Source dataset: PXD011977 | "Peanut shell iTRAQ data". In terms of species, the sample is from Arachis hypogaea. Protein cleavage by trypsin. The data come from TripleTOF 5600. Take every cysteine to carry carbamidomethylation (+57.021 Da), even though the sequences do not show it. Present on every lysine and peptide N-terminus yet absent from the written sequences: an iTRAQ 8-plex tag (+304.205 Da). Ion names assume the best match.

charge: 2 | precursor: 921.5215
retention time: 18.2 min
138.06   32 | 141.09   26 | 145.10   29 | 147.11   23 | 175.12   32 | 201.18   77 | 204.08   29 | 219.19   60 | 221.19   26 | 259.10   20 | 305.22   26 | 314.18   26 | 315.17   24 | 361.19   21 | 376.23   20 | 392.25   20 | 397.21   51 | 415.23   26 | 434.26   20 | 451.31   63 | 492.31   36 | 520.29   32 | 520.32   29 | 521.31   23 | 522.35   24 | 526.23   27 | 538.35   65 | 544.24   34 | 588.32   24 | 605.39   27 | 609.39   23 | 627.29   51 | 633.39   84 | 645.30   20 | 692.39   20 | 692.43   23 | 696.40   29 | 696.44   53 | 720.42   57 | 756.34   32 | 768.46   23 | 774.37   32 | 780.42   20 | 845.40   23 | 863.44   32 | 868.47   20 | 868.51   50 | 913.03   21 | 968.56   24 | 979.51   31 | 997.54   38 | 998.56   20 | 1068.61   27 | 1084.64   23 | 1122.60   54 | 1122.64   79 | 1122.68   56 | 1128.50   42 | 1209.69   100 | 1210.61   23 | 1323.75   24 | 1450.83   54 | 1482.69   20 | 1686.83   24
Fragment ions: y9 968.56, y11 1122.64, b1 392.25, b4 633.39, b5 720.42, b9 1084.64, a3 492.31, a4 605.39, a5 692.43, intact tag 305.22
What it could be: {"SGALSPGPIVAGEVQR": "strong, 90%"}
Chemical formula: C73[13C]7H136N23[15N]O25 | Precursor mass error: -1.6 ppm | Explained intensity: 18% | Cleavages seen: 5 of 15 | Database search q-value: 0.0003 | Observed mass: 1841.028 Da | Residues whose order the peaks leave open: G2-L4, P6-G7, P8-I9, V10-R16